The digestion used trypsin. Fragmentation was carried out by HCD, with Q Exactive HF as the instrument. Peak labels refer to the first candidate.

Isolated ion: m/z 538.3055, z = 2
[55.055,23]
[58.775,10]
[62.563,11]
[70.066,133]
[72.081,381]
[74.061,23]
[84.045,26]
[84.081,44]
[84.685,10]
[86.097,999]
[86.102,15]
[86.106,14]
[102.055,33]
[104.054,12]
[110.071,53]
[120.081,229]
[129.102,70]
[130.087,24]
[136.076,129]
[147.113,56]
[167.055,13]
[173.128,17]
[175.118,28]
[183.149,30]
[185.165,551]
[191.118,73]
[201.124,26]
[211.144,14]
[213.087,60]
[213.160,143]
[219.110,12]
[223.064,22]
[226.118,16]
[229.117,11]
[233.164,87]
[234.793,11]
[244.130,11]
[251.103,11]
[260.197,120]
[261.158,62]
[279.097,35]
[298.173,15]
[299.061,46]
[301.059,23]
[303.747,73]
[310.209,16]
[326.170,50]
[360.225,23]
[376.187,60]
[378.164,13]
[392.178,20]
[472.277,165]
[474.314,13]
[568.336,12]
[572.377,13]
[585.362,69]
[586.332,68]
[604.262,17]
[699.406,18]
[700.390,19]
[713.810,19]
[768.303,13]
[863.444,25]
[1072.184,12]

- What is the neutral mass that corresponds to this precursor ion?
  A neutral mass of 1074.596 Da follows from (m/z − 1.00728) × 2.

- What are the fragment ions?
  147.11 -> y1 +K | 260.20 -> y2 +I | 472.28 -> y4 +PD | 585.36 -> y5 +L | 700.39 -> y6 +D | 863.44 -> y7 +Y | 213.16 -> b2 +LV | 129.10 -> y1-H2O | 130.09 -> y1-NH3 | 568.34 -> y5-NH3 | 185.17 -> a2 | 183.15 -> internal LP-CO | 201.12 -> internal DL-CO | 211.14 -> internal LP | 213.09 -> internal PD | 229.12 -> internal DL | 251.10 -> internal YD-CO | 279.10 -> internal YD | 326.17 -> internal DLP | 378.16 -> internal VYD | 70.07 -> imm P | 72.08 -> imm V | 84.08 -> imm K-NH3 | 86.10 -> imm L/I | 136.08 -> imm Y

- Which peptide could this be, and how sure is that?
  {"LVYDLPDIK": "99%"}

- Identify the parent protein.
  Nicotinate phosphoribosyltransferase (R53137_KAKDMLNK_01316, A0ABM9MZL6), residues 418 to 426 (shared; other genes: 1).

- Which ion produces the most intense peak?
  m/z 86.097 is due to imm L/I, that is, the immonium ion of leucine or isoleucine.

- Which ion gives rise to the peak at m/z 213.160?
  m/z 213.160 = b2; the first 2 residues (LV), charge 1+.

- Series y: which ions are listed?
  y1, y2, y4, y5, y6 and y7.